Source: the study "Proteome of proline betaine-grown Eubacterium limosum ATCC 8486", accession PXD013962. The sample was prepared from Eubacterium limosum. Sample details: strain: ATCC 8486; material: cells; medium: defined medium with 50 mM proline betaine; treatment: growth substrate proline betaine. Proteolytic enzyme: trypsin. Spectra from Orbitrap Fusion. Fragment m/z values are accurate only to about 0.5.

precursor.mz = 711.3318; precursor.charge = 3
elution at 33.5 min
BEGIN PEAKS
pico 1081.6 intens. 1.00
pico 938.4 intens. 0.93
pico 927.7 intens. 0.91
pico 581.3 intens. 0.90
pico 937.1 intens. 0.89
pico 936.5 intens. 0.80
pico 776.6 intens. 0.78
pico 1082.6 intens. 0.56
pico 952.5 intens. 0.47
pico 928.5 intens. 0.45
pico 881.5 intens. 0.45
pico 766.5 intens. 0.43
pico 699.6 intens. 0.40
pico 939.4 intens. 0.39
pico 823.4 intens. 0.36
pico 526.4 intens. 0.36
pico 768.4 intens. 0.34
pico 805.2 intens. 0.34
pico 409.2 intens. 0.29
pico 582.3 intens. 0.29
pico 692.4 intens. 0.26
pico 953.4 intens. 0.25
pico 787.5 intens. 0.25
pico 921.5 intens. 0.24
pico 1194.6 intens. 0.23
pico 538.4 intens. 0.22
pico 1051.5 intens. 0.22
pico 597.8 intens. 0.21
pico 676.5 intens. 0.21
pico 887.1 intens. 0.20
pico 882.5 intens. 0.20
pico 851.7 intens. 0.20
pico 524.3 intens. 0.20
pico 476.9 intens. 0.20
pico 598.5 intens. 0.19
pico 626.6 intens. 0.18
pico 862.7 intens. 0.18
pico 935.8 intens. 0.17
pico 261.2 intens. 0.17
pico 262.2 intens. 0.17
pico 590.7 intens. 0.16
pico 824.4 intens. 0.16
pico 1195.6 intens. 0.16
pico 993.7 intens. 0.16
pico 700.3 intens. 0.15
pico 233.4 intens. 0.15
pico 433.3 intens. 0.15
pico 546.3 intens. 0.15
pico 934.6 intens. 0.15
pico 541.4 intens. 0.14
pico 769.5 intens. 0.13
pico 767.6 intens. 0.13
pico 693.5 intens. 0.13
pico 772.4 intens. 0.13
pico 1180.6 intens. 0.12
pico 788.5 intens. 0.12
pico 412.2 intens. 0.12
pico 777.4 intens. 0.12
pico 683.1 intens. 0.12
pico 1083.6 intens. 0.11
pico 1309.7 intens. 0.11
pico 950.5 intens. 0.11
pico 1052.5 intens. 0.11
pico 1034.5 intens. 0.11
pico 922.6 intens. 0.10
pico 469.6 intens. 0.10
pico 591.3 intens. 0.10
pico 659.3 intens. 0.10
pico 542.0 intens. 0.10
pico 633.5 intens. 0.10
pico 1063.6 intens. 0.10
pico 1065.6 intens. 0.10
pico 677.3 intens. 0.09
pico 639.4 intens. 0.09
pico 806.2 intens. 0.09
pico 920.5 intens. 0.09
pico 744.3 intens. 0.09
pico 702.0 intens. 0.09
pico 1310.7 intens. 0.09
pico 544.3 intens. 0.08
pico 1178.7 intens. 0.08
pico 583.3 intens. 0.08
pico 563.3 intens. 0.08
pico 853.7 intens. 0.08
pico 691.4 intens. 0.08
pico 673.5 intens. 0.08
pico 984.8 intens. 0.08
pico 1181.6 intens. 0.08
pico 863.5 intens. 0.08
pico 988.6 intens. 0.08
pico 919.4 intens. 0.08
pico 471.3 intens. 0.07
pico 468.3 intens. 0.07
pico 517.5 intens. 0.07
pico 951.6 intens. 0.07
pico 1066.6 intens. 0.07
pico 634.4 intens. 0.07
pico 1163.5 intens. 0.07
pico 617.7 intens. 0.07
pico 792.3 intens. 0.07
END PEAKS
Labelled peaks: 409.2 (y3); 524.3 (y4); 581.3 (y5); 823.4 (y7); 412.2 (y7++); 938.4 (y8); 1051.5 (y9); 526.4 (y9++); 1180.6 (y10); 626.6 (y11++); 683.1 (y12++); 261.2 (b2); 538.4 (b5); 639.4 (b6); 768.4 (b7); 881.5 (b8); 952.5 (b9); 476.9 (b9++); 1081.6 (b10); 541.4 (b10++); 1194.6 (b11); 597.8 (b11++); 1309.7 (b12); 776.6 (b14++); 805.2 (b15++); 862.7 (b16++); 993.7 (b18++); 563.3 (y5-H2O); 691.4 (y6-H2O); 1034.5 (y9-NH3); 1163.5 (y10-NH3); 1063.6 (b10-H2O); 582.3 (y5 iso1); 769.5 (b7 iso1); 824.4 (y7 iso1); 882.5 (b8 iso1); 939.4 (y8 iso1); 953.4 (b9 iso1); 1052.5 (y9 iso1); 1082.6 (b10 iso1); 1181.6 (y10 iso1); 1195.6 (b11 iso1); 1310.7 (b12 iso1)
Suggested sequence: FIGGYTELAELDNQGDFDK
ID confidence: 99%
Modified residues: none
Calculated mass: 2130.9746 Da
Mass error: -0.5 ppm
Matched intensity: 54%
Source protein: Glutaredoxin (grxC, A0A6N3HK20)
Taxon: Eubacterium limosum
Residues the ladder does not order: F1-I2, G3-Y5, N13-Q14, F17-D18